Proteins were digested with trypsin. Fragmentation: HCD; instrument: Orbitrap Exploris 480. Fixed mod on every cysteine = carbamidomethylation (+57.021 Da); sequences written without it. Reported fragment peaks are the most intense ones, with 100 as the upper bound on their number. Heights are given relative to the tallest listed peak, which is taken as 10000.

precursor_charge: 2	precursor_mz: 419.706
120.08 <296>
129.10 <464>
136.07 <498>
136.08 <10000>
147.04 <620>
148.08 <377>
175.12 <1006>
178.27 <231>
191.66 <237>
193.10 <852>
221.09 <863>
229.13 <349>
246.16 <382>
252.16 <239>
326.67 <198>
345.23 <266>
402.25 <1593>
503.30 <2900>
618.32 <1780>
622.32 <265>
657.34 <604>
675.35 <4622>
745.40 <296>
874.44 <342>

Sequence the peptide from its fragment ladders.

From precursor m/z 419.706 and charge 2+, the neutral mass comes to 837.397 Da.

We read the y series from the C-terminus, starting from water plus a proton (19.018):
y1 175.12: +156.10 = R
y2 246.16: +71.04 = A
y3 345.23: +99.07 = V
y4 402.25: +57.02 = G
y5 503.30: +101.05 = T
y6 618.32: +115.02 = D
y7 675.35: +57.03 = G
Gap between the last y ion and the whole peptide (MH+): 163.05 = Y

Result: YGDTGVAR, 837.398 Da (calculated).

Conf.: very high, 99%
Assignments: Imm-Y 136.08 | y1 175.12 | a2 193.10 | b2 221.09 | y2-NH3 229.13 | y2 246.16 | y3 345.23 | y4 402.25 | y5 503.30 | y6 618.32 | y7-H2O 657.34 | y7 675.35